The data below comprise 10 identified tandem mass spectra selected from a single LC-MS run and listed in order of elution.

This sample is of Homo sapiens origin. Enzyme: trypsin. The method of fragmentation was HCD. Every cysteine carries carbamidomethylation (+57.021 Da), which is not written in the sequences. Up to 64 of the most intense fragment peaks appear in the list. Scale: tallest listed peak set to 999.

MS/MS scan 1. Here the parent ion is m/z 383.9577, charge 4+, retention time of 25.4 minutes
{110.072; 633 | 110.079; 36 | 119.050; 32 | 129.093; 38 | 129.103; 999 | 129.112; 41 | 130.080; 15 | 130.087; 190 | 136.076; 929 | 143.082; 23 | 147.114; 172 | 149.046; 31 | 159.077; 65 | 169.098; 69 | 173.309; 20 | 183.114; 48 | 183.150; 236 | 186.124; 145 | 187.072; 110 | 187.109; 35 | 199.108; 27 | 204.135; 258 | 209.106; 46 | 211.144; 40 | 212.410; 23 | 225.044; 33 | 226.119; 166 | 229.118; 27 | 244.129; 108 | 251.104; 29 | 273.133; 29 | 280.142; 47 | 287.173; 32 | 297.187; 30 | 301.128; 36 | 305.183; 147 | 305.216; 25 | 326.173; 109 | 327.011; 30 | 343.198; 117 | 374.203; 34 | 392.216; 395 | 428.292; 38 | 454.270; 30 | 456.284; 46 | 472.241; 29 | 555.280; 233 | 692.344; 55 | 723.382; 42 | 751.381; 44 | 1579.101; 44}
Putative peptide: KVDKLN[+0.9840]AAHYSTGK (0.98)
Elemental formula: C67H109N19O22
Fragment assignments: 110.072 (Imm-H); 129.103 (y1-H2O); 130.087 (y1-NH3); 136.076 (Imm-Y); 143.082 (int AA); 147.114 (y1); 159.077 (int TG); 186.124 (y2-H2O); 187.072 (int N[+0.9840]A); 187.109 (y2-NH3); 204.135 (y2); 209.106 (int AH); 211.144 (b2-NH3); 229.118 (int LN[+0.9840]); 244.129 (int DK); 251.104 (int YS); 273.133 (int HY-CO); 280.142 (int AAH); 287.173 (y3-H2O); 301.128 (int HY); 305.183 (y3); 326.173 (b3-NH3); 343.198 (b3); 374.203 (y4-H2O); 392.216 (y4); 454.270 (b4-NH3); 456.284 (int VDKL); 472.241 (int DKLN[+0.9840]); 555.280 (y5); 692.344 (y6)

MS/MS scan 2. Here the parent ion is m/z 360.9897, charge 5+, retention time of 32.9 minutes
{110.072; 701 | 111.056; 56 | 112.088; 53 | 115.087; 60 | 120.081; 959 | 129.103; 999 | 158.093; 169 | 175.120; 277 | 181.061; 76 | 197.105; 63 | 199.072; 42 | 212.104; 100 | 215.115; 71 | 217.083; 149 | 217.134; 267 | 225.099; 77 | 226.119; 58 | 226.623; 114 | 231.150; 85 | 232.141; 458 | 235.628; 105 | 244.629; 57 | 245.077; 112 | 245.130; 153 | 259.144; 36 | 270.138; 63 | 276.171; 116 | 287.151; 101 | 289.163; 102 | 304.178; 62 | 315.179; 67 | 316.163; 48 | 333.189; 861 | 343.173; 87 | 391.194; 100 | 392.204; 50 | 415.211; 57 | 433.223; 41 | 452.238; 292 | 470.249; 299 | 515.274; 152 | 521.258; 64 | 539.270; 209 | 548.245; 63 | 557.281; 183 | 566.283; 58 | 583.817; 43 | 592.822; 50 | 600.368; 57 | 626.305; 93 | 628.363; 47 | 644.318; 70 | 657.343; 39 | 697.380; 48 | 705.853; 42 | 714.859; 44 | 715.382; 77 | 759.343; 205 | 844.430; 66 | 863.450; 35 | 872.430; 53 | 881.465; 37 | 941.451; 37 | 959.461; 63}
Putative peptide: PFKDEFRPNLSHTGR (0.99)
Elemental formula: C80H121N25O23
Fragment assignments: 110.072 (Imm-H); 112.088 (Imm-R-NH3); 120.081 (Imm-F); 158.093 (y1-NH3); 175.120 (y1); 197.105 (int SH-CO); 212.104 (int PN); 215.115 (y2-NH3); 217.083 (int DE-CO); 217.134 (a2); 225.099 (int SH); 226.623 (y4-H2O²⁺); 232.141 (y2); 235.628 (y4²⁺); 244.629 (b4²⁺); 245.077 (int DE); 245.130 (b2); 270.138 (y5-H2O²⁺); 276.171 (int FK); 304.178 (int FR); 315.179 (y3-H2O); 316.163 (y3-NH3); 333.189 (y3); 415.211 (int EFR-H2O); 433.223 (int EFR); 452.238 (y4-H2O); 470.249 (y4); 515.274 (int FRPN); 539.270 (y5-H2O); 548.245 (int DEFR); 557.281 (y5); 566.283 (b9²⁺); 583.817 (y10-H2O²⁺); 592.822 (y10²⁺); 657.343 (y11²⁺); 705.853 (y12-H2O²⁺); 714.859 (y12²⁺); 863.450 (y8-H2O); 881.465 (y8)

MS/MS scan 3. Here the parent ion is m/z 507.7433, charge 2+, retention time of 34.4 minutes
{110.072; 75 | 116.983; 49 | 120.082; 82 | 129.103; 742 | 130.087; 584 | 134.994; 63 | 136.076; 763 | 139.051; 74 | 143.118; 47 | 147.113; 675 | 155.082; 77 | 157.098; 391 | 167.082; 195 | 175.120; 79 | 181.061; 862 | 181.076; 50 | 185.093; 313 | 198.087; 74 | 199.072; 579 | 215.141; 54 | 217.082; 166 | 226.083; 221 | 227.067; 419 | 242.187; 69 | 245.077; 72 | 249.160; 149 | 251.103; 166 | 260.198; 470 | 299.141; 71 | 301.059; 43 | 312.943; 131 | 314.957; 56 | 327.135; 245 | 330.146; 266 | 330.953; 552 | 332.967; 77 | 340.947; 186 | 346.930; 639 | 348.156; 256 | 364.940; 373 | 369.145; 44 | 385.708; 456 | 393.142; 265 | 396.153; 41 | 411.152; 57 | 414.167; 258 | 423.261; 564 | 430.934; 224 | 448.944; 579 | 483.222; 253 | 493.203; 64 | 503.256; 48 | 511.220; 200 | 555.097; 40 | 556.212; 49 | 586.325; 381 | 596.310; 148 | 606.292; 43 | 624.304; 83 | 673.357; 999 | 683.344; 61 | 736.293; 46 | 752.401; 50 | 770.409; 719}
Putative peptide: Q[+0.9840]DPSYYLK (0.99)
Elemental formula: C47H67N9O16
Fragment assignments: 129.103 (y1-H2O); 130.087 (y1-NH3); 136.076 (Imm-Y); 147.113 (y1); 217.082 (a2); 227.067 (b2-H2O); 242.187 (y2-H2O); 245.077 (b2); 260.198 (y2); 330.146 (int PSY-H2O); 348.156 (int PSY); 385.708 (y6²⁺); 411.152 (b4-H2O); 414.167 (int SYY); 423.261 (y3); 511.220 (int PSYY); 586.325 (y4); 624.304 (int PSYYL); 673.357 (y5); 752.401 (y6-H2O); 770.409 (y6)

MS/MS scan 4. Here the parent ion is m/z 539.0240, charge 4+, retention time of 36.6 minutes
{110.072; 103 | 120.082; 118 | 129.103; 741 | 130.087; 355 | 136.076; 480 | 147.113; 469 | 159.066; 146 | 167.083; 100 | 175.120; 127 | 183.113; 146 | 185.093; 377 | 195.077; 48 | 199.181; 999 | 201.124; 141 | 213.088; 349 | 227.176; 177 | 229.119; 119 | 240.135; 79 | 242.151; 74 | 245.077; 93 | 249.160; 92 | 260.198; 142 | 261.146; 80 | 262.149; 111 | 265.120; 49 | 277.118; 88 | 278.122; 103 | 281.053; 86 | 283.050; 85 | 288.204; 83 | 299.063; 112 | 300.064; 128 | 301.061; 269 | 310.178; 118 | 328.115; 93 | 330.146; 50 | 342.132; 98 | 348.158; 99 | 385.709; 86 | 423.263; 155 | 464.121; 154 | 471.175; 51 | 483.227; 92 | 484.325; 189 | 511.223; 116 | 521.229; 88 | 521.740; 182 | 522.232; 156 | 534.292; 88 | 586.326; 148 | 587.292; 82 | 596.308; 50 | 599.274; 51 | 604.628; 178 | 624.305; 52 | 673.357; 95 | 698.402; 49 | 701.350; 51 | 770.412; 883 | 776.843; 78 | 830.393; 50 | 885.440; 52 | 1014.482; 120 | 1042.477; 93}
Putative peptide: IIDPDEEKAKQ[+0.9840]DPSYYLK (0.99)
Elemental formula: C97H149N21O34
Fragment assignments: 129.103 (y1-H2O); 130.087 (y1-NH3); 136.076 (Imm-Y); 147.113 (y1); 167.083 (int PS-H2O); 185.093 (int PS); 199.181 (a2); 201.124 (int ID-CO); 213.088 (int DP); 227.176 (b2); 229.119 (int ID); 245.077 (int DE); 260.198 (y2); 328.115 (int DPD); 330.146 (int PSY-H2O); 342.132 (int PDE); 348.158 (int PSY); 385.709 (y6²⁺); 423.263 (y3); 471.175 (int PDEE); 511.223 (int PSYY); 586.326 (y4); 604.628 (y15³⁺); 624.305 (int PSYYL); 673.357 (y5); 770.412 (y6); 885.440 (y7); 1014.482 (y8)

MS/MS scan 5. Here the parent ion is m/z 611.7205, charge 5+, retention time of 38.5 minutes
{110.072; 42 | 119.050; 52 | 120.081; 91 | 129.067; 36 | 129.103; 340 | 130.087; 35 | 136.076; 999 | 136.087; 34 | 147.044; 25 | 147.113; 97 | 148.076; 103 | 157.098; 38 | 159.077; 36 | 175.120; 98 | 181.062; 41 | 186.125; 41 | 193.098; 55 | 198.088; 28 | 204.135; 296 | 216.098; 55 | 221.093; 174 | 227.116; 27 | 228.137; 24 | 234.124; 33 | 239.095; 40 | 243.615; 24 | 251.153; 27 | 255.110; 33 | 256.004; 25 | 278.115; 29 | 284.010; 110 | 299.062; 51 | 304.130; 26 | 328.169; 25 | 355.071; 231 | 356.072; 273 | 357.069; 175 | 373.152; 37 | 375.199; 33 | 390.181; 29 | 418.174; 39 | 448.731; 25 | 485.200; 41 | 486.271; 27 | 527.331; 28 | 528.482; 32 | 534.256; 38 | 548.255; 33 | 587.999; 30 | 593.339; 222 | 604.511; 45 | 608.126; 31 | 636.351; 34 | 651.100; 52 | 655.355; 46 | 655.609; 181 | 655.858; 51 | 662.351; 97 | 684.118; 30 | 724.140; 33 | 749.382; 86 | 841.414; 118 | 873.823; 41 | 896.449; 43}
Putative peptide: YGTNPSNGEKLDGRSLIKLNFSKNSEGK picked at isotope +1 (0.85)
Elemental formula: C131H213N39O45
Fragment assignments: 120.081 (Imm-F); 129.103 (y1-H2O); 130.087 (y1-NH3); 136.076 (Imm-Y); 147.113 (y1); 159.077 (int GT); 186.125 (y2-H2O); 193.098 (a2); 198.088 (int TN-H2O); 204.135 (y2); 216.098 (int TN); 221.093 (b2); 228.137 (int LN); 304.130 (b3-H2O); 375.199 (y7²⁺); 418.174 (b4-H2O); 448.731 (y8²⁺); 485.200 (int PSNGE); 534.256 (y5); 593.339 (y16³⁺); 662.351 (y6); 749.382 (y7); 896.449 (y8)

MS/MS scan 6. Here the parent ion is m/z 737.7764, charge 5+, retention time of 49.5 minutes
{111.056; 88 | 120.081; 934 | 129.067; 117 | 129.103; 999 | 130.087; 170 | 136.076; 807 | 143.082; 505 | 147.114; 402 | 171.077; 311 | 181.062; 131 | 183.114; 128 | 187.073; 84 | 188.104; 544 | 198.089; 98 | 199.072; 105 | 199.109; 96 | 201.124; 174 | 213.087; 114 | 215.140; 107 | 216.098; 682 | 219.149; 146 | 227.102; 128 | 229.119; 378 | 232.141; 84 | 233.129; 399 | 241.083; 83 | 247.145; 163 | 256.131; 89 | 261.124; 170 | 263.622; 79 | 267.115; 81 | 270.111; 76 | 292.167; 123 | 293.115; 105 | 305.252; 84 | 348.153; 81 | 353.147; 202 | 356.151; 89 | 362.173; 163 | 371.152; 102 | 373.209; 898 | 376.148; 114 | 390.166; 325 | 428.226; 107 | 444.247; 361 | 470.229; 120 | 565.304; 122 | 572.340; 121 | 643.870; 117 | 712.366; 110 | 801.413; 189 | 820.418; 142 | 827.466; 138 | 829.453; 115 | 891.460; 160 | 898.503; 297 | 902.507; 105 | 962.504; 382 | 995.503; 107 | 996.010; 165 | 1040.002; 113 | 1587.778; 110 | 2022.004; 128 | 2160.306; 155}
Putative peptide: NTNAETRETLQELYKEFKGDEILAATM[+15.9949]KAPEK (0.90)
Elemental formula: C159H258N42O56S
Fragment assignments: 120.081 (Imm-F); 129.103 (y1-H2O); 130.087 (y1-NH3); 136.076 (Imm-Y); 143.082 (int AA); 147.114 (y1); 188.104 (a2); 198.089 (b2-H2O); 199.072 (b2-NH3); 199.109 (int PE-CO); 215.140 (int TL); 216.098 (b2); 227.102 (int PE); 292.167 (int YK); 373.209 (y3); 444.247 (y4); 572.340 (y5); 820.418 (y7); 827.466 (y8-CH4SO); 891.460 (y8); 898.503 (y9-CH4SO); 962.504 (y9)

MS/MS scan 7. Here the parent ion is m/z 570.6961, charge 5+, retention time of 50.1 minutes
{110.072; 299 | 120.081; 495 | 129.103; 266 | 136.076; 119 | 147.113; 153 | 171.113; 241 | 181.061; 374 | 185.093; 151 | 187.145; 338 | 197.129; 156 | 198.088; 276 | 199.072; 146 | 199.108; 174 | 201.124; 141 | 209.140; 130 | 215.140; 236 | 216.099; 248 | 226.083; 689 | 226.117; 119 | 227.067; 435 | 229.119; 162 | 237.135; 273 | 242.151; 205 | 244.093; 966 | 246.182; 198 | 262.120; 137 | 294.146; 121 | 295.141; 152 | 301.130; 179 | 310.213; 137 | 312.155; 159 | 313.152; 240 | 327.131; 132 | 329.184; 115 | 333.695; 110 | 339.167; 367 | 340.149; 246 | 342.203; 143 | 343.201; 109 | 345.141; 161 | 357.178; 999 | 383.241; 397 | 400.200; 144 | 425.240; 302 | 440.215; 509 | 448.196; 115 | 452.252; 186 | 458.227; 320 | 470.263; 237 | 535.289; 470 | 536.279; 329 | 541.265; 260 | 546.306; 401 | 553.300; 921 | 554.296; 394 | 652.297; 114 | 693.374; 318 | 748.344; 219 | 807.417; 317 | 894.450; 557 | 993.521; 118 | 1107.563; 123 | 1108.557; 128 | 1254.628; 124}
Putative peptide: QDIITLQDPTNLDKFNVSNFYHVK (0.99)
Elemental formula: C129H197N33O40
Fragment assignments: 110.072 (Imm-H); 120.081 (Imm-F); 129.103 (y1-H2O); 136.076 (Imm-Y); 147.113 (y1); 171.113 (int PT-CO); 187.145 (int IT-CO); 197.129 (int IT-H2O); 199.108 (int PT); 201.124 (int DI-CO); 209.140 (int HV-CO); 215.140 (int IT); 216.099 (a2); 226.083 (b2-H2O); 227.067 (b2-NH3); 229.119 (int DI); 237.135 (int HV); 242.151 (int LQ); 244.093 (b2); 246.182 (y2); 262.120 (int FN); 295.141 (int PTN-H2O); 301.130 (int YH); 313.152 (int PTN); 329.184 (a3); 339.167 (b3-H2O); 340.149 (b3-NH3); 342.203 (int DII); 343.201 (int TLQ); 357.178 (b3); 383.241 (y3); 400.200 (int YHV); 448.196 (int FYH); 452.252 (b4-H2O); 458.227 (int TLQD); 470.263 (b4); 541.265 (int PTNLD); 546.306 (y4); 553.300 (b5-H2O); 693.374 (y5); 807.417 (y6); 894.450 (y7); 993.521 (y8); 1107.563 (y9); 1108.557 (b10-NH3); 1254.628 (y10)

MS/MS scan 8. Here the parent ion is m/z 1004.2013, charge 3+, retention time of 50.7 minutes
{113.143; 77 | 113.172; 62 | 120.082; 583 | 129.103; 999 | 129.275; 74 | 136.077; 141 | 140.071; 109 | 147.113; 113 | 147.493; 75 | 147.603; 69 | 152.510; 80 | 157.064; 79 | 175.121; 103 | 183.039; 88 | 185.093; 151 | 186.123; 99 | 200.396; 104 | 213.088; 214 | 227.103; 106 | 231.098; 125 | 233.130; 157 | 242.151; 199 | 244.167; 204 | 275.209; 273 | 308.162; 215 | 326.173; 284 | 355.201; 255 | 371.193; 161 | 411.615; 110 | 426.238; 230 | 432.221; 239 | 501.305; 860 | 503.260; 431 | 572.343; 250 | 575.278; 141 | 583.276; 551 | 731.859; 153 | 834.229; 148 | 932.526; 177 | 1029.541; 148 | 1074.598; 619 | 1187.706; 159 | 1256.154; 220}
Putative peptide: ETLQELYKEFKGDEILAATMKAPEKK (0.90)
Elemental formula: C135H220N32O43S
Fragment assignments: 120.082 (Imm-F); 129.103 (y1-H2O); 136.077 (Imm-Y); 147.113 (y1); 186.123 (int KG); 213.088 (b2-H2O); 227.103 (int PE); 231.098 (b2); 242.151 (y4-H2O²⁺); 275.209 (y2); 326.173 (b3-H2O); 355.201 (int PEK); 371.193 (int LQE); 426.238 (int KAPE); 501.305 (y4); 572.343 (y5); 583.276 (b5-H2O); 932.526 (y8); 1074.598 (y10)

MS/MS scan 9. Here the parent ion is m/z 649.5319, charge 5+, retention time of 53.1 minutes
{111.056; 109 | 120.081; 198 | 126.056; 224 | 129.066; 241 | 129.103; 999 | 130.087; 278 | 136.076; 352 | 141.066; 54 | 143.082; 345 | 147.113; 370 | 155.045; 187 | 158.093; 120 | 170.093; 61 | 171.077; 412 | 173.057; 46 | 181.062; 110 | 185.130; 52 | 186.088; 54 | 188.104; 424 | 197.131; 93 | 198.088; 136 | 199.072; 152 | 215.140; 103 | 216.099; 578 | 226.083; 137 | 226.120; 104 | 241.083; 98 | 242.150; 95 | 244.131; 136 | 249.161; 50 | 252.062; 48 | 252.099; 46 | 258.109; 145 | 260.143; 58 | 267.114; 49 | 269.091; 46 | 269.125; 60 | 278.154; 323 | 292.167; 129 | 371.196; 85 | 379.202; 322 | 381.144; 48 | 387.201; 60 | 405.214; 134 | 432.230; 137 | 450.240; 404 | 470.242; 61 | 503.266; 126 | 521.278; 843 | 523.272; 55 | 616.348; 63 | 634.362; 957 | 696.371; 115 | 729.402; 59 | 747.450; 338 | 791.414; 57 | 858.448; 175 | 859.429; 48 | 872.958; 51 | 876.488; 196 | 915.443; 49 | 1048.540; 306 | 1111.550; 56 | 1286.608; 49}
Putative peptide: NTNAETRETLQELYKEFKGDEILAATMK (0.90)
Elemental formula: C140H227N37O49S
Fragment assignments: 120.081 (Imm-F); 129.103 (y1-H2O); 130.087 (y1-NH3); 136.076 (Imm-Y); 143.082 (int AA); 147.113 (y1); 158.093 (int NA-CO); 173.057 (int GD); 185.130 (int LA); 186.088 (int NA); 188.104 (a2); 197.131 (int TL-H2O); 198.088 (b2-H2O); 199.072 (b2-NH3); 215.140 (int TL); 216.099 (b2); 226.120 (int AAT-H2O); 242.150 (int LQ); 244.131 (int AAT); 258.109 (int QE); 260.143 (y2-H2O); 278.154 (y2); 292.167 (int YK); 371.196 (int LQE); 379.202 (y3); 387.201 (int ETR); 405.214 (int KEF); 432.230 (y4-H2O); 450.240 (y4); 503.266 (y5-H2O); 521.278 (y5); 616.348 (y6-H2O); 634.362 (y6); 747.450 (y7); 876.488 (y8); 1048.540 (y10)

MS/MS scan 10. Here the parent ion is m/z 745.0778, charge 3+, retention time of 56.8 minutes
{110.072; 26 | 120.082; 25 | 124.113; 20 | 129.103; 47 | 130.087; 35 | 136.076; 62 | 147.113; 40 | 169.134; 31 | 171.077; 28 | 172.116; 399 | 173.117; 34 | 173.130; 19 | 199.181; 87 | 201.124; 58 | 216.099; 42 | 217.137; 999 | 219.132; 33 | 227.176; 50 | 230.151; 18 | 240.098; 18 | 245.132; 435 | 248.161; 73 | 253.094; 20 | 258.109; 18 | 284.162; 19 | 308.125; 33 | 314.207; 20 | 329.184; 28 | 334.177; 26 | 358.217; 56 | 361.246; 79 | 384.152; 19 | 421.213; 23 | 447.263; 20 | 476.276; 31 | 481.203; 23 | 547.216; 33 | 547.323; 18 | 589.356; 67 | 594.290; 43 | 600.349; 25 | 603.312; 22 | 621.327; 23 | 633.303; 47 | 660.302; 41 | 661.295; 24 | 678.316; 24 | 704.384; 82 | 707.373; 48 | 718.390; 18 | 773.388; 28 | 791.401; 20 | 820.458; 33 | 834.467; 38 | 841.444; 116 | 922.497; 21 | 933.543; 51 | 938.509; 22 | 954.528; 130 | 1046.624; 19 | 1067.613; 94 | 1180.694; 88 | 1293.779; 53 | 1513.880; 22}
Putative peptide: MLISTSSGYLLILHDLDLTK (0.99)
Elemental formula: C101H169N23O31S
Fragment assignments: 110.072 (Imm-H); 129.103 (y1-H2O); 130.087 (y1-NH3); 136.076 (Imm-Y); 147.113 (y1); 173.130 (int IS-CO); 199.181 (int LI-CO); 201.124 (int IS); 217.137 (a2); 227.176 (int LI); 230.151 (y2-H2O); 245.132 (b2); 248.161 (y2); 253.094 (int HD); 308.125 (int SGY); 314.207 (int LIS); 334.177 (int GYL); 358.217 (b3); 361.246 (y3); 447.263 (int GYLL); 476.276 (y4); 481.203 (int HDLD); 589.356 (y5); 704.384 (y6); 841.444 (y7); 938.509 (y17²⁺); 954.528 (y8); 1067.613 (y9); 1180.694 (y10); 1293.779 (y11); 1513.880 (y13)